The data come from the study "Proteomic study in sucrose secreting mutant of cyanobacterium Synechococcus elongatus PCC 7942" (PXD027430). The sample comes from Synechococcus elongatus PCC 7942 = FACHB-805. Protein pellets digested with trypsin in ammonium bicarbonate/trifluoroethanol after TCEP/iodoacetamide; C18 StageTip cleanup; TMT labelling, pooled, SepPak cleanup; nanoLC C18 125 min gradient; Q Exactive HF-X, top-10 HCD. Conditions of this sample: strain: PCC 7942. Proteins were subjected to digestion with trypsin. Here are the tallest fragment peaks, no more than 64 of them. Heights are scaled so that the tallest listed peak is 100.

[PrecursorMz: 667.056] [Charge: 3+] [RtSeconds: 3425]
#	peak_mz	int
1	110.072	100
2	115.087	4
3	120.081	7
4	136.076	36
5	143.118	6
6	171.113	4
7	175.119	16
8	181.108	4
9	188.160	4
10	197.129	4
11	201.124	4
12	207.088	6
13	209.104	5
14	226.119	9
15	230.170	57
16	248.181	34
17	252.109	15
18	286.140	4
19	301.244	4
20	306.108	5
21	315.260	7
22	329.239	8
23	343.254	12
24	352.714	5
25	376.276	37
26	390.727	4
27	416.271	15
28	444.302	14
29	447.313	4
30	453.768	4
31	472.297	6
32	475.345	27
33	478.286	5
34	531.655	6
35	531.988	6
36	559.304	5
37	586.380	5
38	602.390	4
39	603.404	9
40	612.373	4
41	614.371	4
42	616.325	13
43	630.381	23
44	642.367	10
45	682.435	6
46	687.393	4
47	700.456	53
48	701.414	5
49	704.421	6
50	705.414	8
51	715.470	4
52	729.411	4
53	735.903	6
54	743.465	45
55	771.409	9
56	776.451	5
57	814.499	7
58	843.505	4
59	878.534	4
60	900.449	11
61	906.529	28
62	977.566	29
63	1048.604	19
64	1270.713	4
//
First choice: (+229.16)-ITWLYAAHNPQVK(+229.16) (prob. 99%)
Calculated monoisotopic mass: 1998.1457 Da
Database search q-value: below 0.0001
From protein: Carboxymethylenebutenolidase (Synpcc7942_0969, Q31PM0)
Stretches of unproven order: none
Explained peaks: 110.072 immonium H | 136.076 immonium Y | 181.108 AH-CO internal | 209.104 AH internal | 226.119 PQ internal | 230.170 intact tag | 252.109 HN internal | 315.260 a1 | 343.254 b1 | 376.276 y1 | 444.302 b2 | 475.345 y2 | 586.380 y3-NH3 | 602.390 a3 | 603.404 y3 | 612.373 b3-H2O | 630.381 b3 | 700.456 y4 | 715.470 a4 | 743.465 b4 | 814.499 y5 | 878.534 a5 | 906.529 b5 | 977.566 b6 | 1048.604 b7